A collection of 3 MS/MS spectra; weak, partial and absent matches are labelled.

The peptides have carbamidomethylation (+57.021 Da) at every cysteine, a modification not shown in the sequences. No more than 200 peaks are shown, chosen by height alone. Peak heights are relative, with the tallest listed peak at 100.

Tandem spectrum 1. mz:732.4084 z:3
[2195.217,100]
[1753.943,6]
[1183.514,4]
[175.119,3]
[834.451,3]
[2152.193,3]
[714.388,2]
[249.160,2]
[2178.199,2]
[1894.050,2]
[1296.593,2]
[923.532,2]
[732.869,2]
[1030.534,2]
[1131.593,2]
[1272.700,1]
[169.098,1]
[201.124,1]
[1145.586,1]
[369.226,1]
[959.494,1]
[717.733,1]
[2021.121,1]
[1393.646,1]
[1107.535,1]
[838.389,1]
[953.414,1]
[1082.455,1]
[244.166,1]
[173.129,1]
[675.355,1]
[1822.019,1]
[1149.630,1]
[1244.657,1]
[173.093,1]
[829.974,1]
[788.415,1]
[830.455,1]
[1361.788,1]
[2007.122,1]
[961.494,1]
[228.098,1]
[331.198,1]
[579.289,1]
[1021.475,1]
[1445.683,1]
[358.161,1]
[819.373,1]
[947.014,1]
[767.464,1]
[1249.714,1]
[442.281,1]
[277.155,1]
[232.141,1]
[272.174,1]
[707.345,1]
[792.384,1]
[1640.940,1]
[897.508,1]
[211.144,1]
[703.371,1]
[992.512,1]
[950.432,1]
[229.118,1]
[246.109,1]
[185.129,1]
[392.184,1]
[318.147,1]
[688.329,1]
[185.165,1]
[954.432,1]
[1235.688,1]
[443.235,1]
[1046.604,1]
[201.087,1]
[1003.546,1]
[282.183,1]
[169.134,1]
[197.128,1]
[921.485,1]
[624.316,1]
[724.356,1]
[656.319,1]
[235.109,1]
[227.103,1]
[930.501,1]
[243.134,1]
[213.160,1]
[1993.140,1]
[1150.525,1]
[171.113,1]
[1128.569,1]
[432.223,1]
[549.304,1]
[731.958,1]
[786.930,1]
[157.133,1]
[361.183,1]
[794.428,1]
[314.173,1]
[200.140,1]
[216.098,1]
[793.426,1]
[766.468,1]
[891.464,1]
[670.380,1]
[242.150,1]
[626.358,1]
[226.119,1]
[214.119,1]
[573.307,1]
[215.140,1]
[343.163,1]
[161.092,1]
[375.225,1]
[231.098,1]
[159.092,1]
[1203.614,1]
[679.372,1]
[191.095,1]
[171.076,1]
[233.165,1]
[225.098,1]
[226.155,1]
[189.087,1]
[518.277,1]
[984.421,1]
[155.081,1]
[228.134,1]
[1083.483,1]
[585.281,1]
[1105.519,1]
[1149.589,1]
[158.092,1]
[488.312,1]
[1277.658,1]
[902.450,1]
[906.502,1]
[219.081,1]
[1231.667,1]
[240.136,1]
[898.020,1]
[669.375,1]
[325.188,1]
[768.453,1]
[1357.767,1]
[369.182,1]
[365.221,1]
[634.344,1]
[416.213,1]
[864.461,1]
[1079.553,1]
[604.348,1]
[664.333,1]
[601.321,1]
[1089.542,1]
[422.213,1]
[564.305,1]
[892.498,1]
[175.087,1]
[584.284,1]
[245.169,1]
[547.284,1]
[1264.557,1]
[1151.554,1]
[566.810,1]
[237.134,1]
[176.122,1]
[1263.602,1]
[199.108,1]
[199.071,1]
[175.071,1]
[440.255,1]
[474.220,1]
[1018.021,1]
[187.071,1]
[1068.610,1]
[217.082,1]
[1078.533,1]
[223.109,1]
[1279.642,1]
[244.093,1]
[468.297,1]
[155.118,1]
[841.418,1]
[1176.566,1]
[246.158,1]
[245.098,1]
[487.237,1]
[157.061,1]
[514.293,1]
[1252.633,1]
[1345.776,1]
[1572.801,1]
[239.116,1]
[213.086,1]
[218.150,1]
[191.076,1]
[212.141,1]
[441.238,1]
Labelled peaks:
- 175.119: y(1)+
- 624.316: y(5)+
- 834.451: y(7)+
- 1046.604: y(9)+
- 1272.700: y(11)+
- 1753.943: y(15)+
- 173.093: b(2)+
- 442.281: b(4)+
- 670.380: b(6)+
- 923.532: b(8)+
- 1149.630: b(10)+
- 1361.788: b(12)+
- 829.974: b(15)++
- 1822.019: b(16)+
- 947.014: b(17)++
- 2021.121: b(18)+
- 158.092: y(1)-NH3+
- 930.501: y(8)-NH3+
- 155.081: b(2)-H2O+
- 906.502: b(8)-NH3+
- 1003.546: b(9)-NH3+
- 566.810: b(10)-NH3++
- 1231.667: b(11)-NH3+
- 1640.940: b(15)-H2O+
- 2195.217: parent+
- 176.122: y(1)+ isotope
Rank 1: TALRPMPRPEVLPLSYAQR, probability 0.60

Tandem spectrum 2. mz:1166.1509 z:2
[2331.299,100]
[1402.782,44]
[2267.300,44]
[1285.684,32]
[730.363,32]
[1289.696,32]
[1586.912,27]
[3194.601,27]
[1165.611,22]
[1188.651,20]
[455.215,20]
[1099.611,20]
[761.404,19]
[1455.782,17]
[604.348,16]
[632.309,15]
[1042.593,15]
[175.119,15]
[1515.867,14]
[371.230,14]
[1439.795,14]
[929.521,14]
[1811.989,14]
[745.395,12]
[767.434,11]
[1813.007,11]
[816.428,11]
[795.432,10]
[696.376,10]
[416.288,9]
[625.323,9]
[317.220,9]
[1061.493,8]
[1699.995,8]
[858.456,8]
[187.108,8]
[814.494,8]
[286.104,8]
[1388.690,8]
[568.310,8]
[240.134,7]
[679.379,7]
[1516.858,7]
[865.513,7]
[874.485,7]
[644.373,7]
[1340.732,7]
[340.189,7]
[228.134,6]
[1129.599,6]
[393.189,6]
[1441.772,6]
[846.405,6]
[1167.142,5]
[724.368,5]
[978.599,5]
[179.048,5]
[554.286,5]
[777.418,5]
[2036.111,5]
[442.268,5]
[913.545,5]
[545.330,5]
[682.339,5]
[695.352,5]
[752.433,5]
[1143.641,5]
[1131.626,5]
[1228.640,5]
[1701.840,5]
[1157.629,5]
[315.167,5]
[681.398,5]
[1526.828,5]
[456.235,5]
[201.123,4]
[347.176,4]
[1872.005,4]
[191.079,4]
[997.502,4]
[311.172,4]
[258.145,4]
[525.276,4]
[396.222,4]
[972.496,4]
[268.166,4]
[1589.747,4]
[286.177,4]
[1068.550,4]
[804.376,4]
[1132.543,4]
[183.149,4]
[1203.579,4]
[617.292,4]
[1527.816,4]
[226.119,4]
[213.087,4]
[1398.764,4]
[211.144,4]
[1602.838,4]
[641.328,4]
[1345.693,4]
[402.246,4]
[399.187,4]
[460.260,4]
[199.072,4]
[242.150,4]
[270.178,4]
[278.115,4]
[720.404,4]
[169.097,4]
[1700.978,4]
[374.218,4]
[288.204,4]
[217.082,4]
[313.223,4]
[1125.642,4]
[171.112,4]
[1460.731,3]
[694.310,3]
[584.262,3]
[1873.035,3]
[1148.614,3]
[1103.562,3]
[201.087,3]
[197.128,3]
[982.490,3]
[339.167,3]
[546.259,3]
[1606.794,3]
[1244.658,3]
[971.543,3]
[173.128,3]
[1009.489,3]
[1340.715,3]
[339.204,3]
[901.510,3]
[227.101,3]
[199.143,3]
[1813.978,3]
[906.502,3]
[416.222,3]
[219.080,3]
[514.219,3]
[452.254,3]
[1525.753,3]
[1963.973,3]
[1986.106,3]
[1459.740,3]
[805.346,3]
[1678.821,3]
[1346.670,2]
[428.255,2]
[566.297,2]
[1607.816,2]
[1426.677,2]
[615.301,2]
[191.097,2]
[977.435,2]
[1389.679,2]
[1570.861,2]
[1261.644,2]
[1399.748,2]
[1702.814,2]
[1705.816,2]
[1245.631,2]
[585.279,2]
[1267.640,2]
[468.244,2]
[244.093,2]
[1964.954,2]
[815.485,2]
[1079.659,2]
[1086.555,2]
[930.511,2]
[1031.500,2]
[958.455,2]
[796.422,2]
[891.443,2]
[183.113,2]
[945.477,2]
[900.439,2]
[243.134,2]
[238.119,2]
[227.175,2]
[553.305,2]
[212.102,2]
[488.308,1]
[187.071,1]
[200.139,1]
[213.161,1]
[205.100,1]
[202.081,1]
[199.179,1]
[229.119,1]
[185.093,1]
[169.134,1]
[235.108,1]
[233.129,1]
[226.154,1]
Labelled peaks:
- 317.220: y(3)+
- 416.288: y(4)+
- 545.330: y(5)+
- 761.404: y(7)+
- 874.485: y(8)+
- 1131.626: y(11)+
- 1188.651: y(12)+
- 1289.696: y(13)+
- 1402.782: y(14)+
- 1515.867: y(15)+
- 1586.912: y(16)+
- 1699.995: y(17)+
- 200.139: b(2)+
- 347.176: b(3)+
- 460.260: b(4)+
- 632.309: b(6)+
- 745.395: b(7)+
- 816.428: b(8)+
- 929.521: b(9)+
- 1042.593: b(10)+
- 1143.641: b(11)+
- 183.113: b(2)-NH3+
- 568.310: b(6)-CH4SO+
- 681.398: b(7)-CH4SO+
- 752.433: b(8)-CH4SO+
- 865.513: b(9)-CH4SO+
- 978.599: b(10)-CH4SO+
- 1125.642: b(11)-H2O+
- 1340.732: b(14)-H2O+
- 1439.795: b(15)-H2O+
- 720.404: b(15)-H2O++
- 1157.629: parent-NH3++
- 2331.299: parent+
- 240.134: int. GTV-H2O
- 258.145: int. GTV
- 315.167: int. GGTV
- 371.230: int. GTVI
- 1516.858: y(15)+ isotope
Rank 1: KAM(ox)LGDIAILTGGTVISEEVGLK, probability 0.99

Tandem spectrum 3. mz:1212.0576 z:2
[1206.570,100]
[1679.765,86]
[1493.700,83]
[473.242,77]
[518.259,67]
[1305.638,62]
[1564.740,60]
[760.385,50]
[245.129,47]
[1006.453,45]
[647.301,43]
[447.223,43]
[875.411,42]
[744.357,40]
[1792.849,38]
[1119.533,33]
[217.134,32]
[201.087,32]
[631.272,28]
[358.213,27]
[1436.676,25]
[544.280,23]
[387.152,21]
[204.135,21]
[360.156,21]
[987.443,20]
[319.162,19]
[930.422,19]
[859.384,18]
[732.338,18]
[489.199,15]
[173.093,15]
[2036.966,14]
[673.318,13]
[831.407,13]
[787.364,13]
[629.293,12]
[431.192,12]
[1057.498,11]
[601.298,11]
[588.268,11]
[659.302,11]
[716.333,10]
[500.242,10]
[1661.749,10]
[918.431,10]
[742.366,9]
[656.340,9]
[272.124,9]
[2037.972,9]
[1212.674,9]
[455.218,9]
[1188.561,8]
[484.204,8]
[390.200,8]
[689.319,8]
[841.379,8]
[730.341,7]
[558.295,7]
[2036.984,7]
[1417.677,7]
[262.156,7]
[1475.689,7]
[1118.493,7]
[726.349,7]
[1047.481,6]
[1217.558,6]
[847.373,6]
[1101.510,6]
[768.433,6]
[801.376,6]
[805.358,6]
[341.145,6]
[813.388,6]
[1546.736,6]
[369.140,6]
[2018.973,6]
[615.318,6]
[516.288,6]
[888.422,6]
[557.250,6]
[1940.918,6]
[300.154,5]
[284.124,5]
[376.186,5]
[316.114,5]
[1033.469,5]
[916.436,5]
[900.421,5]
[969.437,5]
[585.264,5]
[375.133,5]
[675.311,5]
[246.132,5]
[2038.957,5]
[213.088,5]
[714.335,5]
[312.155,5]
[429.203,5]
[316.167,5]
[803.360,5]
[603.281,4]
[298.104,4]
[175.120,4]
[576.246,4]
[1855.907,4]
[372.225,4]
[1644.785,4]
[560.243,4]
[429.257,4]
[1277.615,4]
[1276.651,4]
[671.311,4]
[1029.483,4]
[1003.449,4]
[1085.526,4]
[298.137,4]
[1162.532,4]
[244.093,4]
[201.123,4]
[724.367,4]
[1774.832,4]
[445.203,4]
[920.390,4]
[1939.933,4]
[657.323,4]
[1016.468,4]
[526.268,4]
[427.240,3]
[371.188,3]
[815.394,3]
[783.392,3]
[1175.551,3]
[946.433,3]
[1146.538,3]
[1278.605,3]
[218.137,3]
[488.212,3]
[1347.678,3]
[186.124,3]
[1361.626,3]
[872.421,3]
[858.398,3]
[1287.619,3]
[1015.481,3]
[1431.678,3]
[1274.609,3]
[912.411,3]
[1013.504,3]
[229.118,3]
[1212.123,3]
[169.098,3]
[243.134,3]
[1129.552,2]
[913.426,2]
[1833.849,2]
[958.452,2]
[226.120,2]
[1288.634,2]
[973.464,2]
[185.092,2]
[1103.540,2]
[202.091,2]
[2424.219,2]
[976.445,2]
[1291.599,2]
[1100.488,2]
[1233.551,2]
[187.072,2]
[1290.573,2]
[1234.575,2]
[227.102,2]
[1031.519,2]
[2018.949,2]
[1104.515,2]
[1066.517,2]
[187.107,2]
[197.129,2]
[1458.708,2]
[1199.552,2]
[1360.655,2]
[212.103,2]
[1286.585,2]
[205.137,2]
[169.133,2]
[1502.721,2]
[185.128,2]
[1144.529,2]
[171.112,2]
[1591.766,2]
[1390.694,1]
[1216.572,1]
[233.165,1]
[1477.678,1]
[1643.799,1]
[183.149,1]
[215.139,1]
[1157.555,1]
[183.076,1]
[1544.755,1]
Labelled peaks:
- 204.135: y(2)+
- 319.162: y(3)+
- 390.200: y(4)+
- 447.223: y(5)+
- 518.259: y(6)+
- 647.301: y(7)+
- 760.385: y(8)+
- 875.411: y(9)+
- 1006.453: y(10)+
- 1119.533: y(11)+
- 1206.570: y(12)+
- 1305.638: y(13)+
- 1436.676: y(14)+
- 1493.700: y(15)+
- 1564.740: y(16)+
- 1679.765: y(17)+
- 1792.849: y(18)+
- 1939.933: y(19)+
- 2036.966: y(20)+
- 201.087: b(2)+
- 272.124: b(3)+
- 387.152: b(4)+
- 484.204: b(5)+
- 631.272: b(6)+
- 744.357: b(7)+
- 859.384: b(8)+
- 930.422: b(9)+
- 987.443: b(10)+
- 1118.493: b(11)+
- 1217.558: b(12)+
- 1417.677: b(14)+
- 186.124: y(2)-H2O+
- 187.107: y(2)-NH3+
- 500.242: y(6)-H2O+
- 629.293: y(7)-H2O+
- 1188.561: y(12)-H2O+
- 1287.619: y(13)-H2O+
- 1475.689: y(15)-H2O+
- 1546.736: y(16)-H2O+
- 1661.749: y(17)-H2O+
- 1774.832: y(18)-H2O+
- 888.422: y(18)-NH3++
- 2018.973: y(20)-H2O+
- 183.076: b(2)-H2O+
- 369.140: b(4)-H2O+
- 726.349: b(7)-H2O+
- 841.379: b(8)-H2O+
- 912.411: b(9)-H2O+
- 969.437: b(10)-H2O+
- 1199.552: b(12)-H2O+
- 1286.585: b(13)-H2O+
- 173.093: a(2)+
- 603.281: a(6)+
- 185.092: int. DP-CO
- 187.072: int. AD
- 201.123: int. SL
- 213.088: int. DP
- 215.139: int. LE-CO
- 217.134: int. PF-CO
- 229.118: int. LD
- 243.134: int. LE
- 244.093: int. DAG
- 245.129: int. PF
- 284.124: int. ADP
- 298.104: int. EAD-H2O
- 300.154: int. LDA
- 316.114: int. EAD
- 358.213: int. PFL
- 360.156: int. DPF
- 375.133: int. DAGM
- 376.186: int. FLD
- 431.192: int. ADPF
- 473.242: int. DPFL
- 489.199: int. MDLE
- 544.280: int. PFLDA
- 601.298: int. PFLDAG
- 202.091: b(2)+ isotope
- 205.137: y(2)+ isotope
- 218.137: int. PF-CO isotope
- 246.132: int. PF isotope
- 2037.972: y(20)+ isotope
Rank 1: AEADPFLDAGMVSLMDLEAGADGK, probability 0.99

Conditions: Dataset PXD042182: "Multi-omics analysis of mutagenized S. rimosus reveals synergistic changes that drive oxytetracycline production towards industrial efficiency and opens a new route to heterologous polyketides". The sample was obtained from Streptomyces rimosus subsp. rimosus. The proteins were cleaved with trypsin. Acquisition was done on Q Exactive HF. Charge deconvolution was applied to those fragments whose charge was readable.